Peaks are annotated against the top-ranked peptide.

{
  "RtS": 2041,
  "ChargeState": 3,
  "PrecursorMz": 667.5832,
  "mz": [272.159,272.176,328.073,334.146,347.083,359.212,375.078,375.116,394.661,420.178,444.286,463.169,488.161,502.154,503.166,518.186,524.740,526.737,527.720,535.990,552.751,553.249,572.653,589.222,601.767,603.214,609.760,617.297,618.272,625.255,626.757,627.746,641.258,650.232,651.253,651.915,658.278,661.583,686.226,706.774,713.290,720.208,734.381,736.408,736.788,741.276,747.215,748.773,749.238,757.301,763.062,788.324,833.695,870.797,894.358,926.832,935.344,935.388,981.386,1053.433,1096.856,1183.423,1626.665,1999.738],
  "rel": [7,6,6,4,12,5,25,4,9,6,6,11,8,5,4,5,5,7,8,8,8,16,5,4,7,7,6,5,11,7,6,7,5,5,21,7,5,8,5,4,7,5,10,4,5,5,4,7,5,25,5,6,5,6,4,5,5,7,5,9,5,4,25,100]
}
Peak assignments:
- y5, 651.253
- y6 +H, 788.324
- y6++, 394.661
- y10++, 626.757
- y11++ +C[Carbamidomethyl], 706.774
- y12++ +T, 757.301
- y13 +I, 1626.665
- y14++ +Y[Phospho], 935.344
- b2 +MY[Phospho], 375.078
- b3 +I, 488.161
- b5 +TC[Carbamidomethyl], 749.238
- b12++, 870.797
- y12-NH3++, 748.773
- y14-NH3++, 926.832
- a2, 347.083
- precursor-H2O+++, 661.583
Hits:
1. MY[Phospho]ITC[Carbamidomethyl]AEYTHFY[Phospho]GGK (99%)
Matched intensity: 31%
Bonds covered: 8 of 14
Observed mass: 1999.728 Da
Order taken from the database: A6-T9, F11-Y12, G13-K15

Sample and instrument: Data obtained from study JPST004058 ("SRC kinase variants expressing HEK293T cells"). Sample organism: Homo sapiens. Recorded for this sample: strain: HEK293T; material: cell lysate; extract: TiO2 phosphopeptide enrichment. The protease used was trypsin.